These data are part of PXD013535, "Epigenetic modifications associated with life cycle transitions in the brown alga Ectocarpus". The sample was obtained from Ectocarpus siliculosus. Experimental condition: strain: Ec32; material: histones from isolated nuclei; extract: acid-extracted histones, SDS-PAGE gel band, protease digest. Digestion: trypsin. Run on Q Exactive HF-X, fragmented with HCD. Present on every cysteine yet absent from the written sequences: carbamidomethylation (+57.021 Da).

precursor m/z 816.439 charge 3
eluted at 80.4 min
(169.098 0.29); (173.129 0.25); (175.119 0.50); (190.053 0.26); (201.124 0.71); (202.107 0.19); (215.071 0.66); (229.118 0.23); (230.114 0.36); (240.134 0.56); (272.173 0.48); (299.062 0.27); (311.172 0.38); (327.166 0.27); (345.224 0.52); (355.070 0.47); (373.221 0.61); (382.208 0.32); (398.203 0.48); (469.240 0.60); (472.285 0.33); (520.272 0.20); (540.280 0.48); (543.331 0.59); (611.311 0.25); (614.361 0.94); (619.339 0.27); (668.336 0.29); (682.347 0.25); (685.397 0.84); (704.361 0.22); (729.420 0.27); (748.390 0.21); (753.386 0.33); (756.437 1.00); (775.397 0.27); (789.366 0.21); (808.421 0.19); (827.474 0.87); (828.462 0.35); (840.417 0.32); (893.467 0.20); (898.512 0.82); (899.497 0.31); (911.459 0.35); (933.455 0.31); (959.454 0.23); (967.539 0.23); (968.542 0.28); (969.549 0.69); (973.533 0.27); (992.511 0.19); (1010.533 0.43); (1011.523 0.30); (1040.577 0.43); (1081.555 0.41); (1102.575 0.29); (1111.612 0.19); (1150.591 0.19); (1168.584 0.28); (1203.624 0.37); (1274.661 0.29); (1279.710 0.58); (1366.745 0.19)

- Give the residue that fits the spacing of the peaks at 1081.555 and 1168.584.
  The gap equals 87.029 and corresponds to serine (S), which has a residue mass of 87.032.

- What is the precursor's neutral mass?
  2446.295 Da = 3 × (m/z − 1.00728).

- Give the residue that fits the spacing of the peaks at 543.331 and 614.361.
  The observed gap, 71.030, agrees with the residue mass of alanine (A), 71.037.

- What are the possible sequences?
  ASPAAAAGATAAVASPAAAAAAAAAAVTPR
Chance of being right: 0.99

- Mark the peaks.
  {"169.098": "internal-PA", "173.129": "internal-VT-CO", "175.119": "y1", "201.124": "internal-VT", "230.114": "internal-GAT", "240.134": "internal-PAA", "272.173": "y2", "311.172": "internal-PAAA", "327.166": "b4", "373.221": "y3", "382.208": "internal-PAAAA", "398.203": "b5", "469.240": "b6", "472.285": "y4", "540.280": "b7", "543.331": "y5", "614.361": "y6", "668.336": "b9", "685.397": "y7", "756.437": "y8", "827.474": "y9", "840.417": "b11", "898.512": "y10", "911.459": "b12", "969.549": "y11", "992.511": "b13-H2O", "1010.533": "b13", "1040.577": "y12", "1081.555": "b14", "1111.612": "y13", "1150.591": "b15-H2O", "1168.584": "b15", "1279.710": "y15", "1366.745": "y16"}